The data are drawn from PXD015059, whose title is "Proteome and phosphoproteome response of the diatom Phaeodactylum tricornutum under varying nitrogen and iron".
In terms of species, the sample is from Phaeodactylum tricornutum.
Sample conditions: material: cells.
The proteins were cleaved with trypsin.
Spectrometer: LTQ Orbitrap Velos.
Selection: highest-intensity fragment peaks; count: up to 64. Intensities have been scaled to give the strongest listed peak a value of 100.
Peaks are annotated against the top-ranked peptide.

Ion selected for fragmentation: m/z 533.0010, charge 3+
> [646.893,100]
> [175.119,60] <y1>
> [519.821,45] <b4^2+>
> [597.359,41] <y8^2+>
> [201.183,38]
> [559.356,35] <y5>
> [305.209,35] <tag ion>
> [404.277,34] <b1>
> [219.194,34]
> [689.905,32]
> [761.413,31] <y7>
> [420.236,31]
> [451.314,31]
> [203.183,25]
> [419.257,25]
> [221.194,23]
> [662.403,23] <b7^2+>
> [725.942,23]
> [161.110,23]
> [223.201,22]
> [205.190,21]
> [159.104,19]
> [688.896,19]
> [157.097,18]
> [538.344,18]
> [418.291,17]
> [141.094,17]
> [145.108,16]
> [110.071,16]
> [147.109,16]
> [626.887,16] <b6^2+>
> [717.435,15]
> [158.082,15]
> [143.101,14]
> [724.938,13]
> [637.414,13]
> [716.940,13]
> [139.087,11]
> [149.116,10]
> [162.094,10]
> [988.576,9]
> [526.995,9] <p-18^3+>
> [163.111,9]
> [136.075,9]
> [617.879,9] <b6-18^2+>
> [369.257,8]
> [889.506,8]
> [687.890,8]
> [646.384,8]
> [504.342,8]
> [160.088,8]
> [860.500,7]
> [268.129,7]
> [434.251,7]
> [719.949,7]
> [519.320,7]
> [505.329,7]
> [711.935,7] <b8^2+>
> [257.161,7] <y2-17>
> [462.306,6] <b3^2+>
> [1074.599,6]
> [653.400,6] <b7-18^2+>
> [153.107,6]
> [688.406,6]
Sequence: (itraq8)-VK(itraq8)SDLTAVR (prob. 0.99)
Formula: C56[13C]14H125N19[15N]2O20
Precursor error: -0.5 ppm
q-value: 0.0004
Protein match: Uncharacterized protein (PHATRDRAFT_41244, B7GDP7)
Taxon: Phaeodactylum tricornutum
Precursor neutral mass: 1595.981 Da
Order taken from the database: L5-T6